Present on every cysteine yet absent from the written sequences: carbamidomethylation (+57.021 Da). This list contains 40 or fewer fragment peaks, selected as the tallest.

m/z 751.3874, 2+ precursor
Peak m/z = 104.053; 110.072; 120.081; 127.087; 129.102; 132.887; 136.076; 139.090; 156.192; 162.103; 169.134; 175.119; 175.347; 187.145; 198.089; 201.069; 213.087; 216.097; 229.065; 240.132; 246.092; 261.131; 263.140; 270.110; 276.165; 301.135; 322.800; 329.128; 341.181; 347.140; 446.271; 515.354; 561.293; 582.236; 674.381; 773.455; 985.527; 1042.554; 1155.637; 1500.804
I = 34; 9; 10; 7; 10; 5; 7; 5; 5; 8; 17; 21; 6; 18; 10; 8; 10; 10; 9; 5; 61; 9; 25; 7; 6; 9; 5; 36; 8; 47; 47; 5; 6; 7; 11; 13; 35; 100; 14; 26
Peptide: MNTIGPDVIDGLTR, 99%
Precursor mass error: -0.3 ppm
Bond coverage: 10 of 13
Observed mass: 1500.760 Da
Matched peaks: 175.119: y1, 276.165: y2, 446.271: y4, 561.293: y5, 674.381: y6, 773.455: y7, 985.527: y9, 1042.554: y10, 1155.637: y11, 246.092: b2, 347.140: b3, 229.065: b2-NH3, 329.128: b3-H2O, 198.089: int NT-H2O, 213.087: int PD, 216.097: int NT, 270.110: int GPD, 104.053: imm. M

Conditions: This sample is of Cupriavidus necator H16 origin. Sample details: strain: Re2058/pCB113 (derived from H16); material: promoter pull-down eluate from crude protein extract; medium: mineral salts medium with canola oil and urea; treatment: promoter DNA pull-down. Enzyme used for proteolysis: trypsin. Source instrument: Q Exactive HF. Note that fragments of known charge are reported as if singly charged.